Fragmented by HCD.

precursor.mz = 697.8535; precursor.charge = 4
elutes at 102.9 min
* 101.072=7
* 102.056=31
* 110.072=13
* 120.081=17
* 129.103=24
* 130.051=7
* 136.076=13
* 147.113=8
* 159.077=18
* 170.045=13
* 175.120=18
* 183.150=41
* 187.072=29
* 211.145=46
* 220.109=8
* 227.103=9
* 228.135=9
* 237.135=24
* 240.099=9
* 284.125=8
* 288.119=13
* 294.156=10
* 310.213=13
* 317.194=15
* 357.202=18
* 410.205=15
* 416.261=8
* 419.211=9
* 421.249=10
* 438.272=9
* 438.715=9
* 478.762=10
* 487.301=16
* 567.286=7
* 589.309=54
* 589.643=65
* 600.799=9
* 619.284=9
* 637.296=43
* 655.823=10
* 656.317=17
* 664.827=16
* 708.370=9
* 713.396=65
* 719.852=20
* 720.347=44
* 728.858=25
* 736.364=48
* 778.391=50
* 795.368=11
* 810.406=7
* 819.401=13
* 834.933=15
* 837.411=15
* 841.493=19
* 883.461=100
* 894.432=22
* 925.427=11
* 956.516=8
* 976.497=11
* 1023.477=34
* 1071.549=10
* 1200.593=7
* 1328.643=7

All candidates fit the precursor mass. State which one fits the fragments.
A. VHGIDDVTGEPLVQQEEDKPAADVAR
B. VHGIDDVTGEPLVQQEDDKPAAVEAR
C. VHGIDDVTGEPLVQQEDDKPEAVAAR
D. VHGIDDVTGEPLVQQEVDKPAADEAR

(C)
Series b and y, matched ions: 20 for A, 26 for B, 29 for C and 20 for D.

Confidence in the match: 99%
Assignments: Q immonium (101.072), E immonium (102.056), H immonium (110.072), int(TG) (159.077), y1+ (175.120), int(PL-CO) (183.150), int(GE) (187.072), int(PL) (211.145), int(EP) (227.103), int(VQ) (228.135), b2+ (237.135), int(GEP) (284.125), int(TGE) (288.119), b3+ (294.156), int(PLV) (310.213), y3+ (317.194), y7++ (357.202), b8-H2O++ (410.205), y4+ (416.261), b8++ (419.211), y8++ (421.249), int(PLVQ) (438.272), b9-H2O++ (438.715), y9++ (478.762), y5+ (487.301), y16+++ (589.309), y16+++ M+1 (589.643), y11++ (600.799), b6-H2O+ (619.284), b6+ (637.296), y12-H2O++ (655.823), y12-NH3++ (656.317), y12++ (664.827), a7+ (708.370), y7+ (713.396), y13-H2O++ (719.852), y13-NH3++ (720.347), y13++ (728.858), b7+ (736.364), y14++ (778.391), b8-H2O+ (819.401), y15++ (834.933), b8+ (837.411), y8+ (841.493), y16++ (883.461), b9+ (894.432), y9+ (956.516), y18++ (976.497), b10+ (1023.477), y10+ (1071.549), y11+ (1200.593), y12+ (1328.643)